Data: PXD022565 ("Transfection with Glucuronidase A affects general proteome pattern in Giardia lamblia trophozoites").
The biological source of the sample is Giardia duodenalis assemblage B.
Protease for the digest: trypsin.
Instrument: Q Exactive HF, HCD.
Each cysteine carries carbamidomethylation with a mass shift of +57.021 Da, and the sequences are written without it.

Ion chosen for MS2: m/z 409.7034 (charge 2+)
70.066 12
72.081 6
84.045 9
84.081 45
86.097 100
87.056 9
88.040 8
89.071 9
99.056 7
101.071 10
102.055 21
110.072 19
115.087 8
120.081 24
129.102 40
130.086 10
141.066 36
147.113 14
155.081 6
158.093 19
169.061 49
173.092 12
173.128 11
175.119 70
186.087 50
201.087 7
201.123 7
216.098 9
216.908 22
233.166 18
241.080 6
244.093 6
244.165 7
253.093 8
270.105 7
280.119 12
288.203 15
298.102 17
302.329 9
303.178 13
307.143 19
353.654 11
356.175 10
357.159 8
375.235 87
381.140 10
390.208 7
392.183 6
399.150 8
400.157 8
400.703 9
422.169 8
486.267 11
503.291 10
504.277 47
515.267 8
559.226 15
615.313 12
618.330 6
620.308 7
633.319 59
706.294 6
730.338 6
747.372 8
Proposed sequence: ANEESIR [99%]
Molecular formula: C32H55N11O14 | Theoretical neutral mass: 817.3930 Da | Explained intensity: 54% | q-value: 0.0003 | Protein: Protein 21.1 (QR46_0232, A0A132P0C5) | Location: 576-582 | Protein's organism: Giardia duodenalis | Neutral mass: 817.392 Da
Explained peaks:
70.066 12 ?
72.081 6 ?
84.045 9 imm E-H2O
84.081 45 ?
86.097 100 imm L/I
87.056 9 imm N
88.040 8 ?
89.071 9 ?
99.056 7 ?
101.071 10 ?
102.055 21 imm E
110.072 19 ?
115.087 8 ?
120.081 24 ?
129.102 40 ?
130.086 10 ?
141.066 36 ?
147.113 14 ?
155.081 6 ?
158.093 19 a2
169.061 49 b2-NH3
173.092 12 ?
173.128 11 internal SI-CO
175.119 70 y1
186.087 50 b2
201.087 7 ?
201.123 7 internal SI
216.098 9 internal NE-CO
216.908 22 ?
233.166 18 ?
241.080 6 ?
244.093 6 internal NE
244.165 7 ?
253.093 8 ?
270.105 7 ?
280.119 12 ?
288.203 15 y2
298.102 17 b3-NH3
302.329 9 ?
303.178 13 ?
307.143 19 ?
353.654 11 ?
356.175 10 ?
357.159 8 ?
375.235 87 y3
381.140 10 ?
390.208 7 ?
392.183 6 ?
399.150 8 ?
400.157 8 ?
400.703 9 precursor-H2O++
422.169 8 ?
486.267 11 y4-H2O
503.291 10 ?
504.277 47 y4
515.267 8 ?
559.226 15 ?
615.313 12 y5-H2O
618.330 6 ?
620.308 7 ?
633.319 59 y5
706.294 6 ?
730.338 6 y6-NH3
747.372 8 ?